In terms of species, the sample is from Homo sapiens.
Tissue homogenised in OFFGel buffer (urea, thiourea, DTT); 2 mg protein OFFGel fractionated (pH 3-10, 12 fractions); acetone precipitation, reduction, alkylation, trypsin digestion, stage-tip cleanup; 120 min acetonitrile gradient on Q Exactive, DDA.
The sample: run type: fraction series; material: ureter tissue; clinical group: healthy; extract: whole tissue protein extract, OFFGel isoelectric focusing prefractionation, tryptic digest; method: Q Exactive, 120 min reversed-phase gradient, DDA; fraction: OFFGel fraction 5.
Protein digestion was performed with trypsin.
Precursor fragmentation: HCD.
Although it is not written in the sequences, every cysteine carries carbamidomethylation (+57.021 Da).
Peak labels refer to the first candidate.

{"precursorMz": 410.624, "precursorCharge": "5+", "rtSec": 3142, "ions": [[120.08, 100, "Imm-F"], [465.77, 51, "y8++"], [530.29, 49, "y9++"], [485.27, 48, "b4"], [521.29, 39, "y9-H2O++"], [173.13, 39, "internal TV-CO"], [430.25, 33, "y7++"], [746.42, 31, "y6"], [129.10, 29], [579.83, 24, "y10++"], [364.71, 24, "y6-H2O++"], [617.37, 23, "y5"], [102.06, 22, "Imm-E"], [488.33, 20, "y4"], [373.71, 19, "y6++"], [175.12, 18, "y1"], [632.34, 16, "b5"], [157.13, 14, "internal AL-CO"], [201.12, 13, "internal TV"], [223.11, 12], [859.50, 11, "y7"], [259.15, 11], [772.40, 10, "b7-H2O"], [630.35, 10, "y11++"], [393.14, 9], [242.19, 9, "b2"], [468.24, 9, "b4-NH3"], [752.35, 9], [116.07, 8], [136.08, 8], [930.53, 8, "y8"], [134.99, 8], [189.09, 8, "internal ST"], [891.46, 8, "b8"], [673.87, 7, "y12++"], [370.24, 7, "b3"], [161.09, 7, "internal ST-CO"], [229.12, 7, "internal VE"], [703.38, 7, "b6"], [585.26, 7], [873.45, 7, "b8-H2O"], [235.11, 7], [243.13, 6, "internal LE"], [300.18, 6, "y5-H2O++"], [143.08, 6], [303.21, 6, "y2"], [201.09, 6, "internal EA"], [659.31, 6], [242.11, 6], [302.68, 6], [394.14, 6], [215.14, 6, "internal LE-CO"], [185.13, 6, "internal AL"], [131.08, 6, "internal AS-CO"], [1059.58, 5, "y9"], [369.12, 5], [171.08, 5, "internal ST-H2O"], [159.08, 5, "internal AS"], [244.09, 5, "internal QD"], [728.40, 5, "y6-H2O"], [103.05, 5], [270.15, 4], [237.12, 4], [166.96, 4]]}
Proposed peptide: KLQDFASTVEALEEGKKR
Probability: 99%
Mods: none
Bond coverage: 15 of 17
Organism: Homo sapiens
Observed mass: 2048.084 Da
Order not shown by the fragments: K1-L2, G15-K16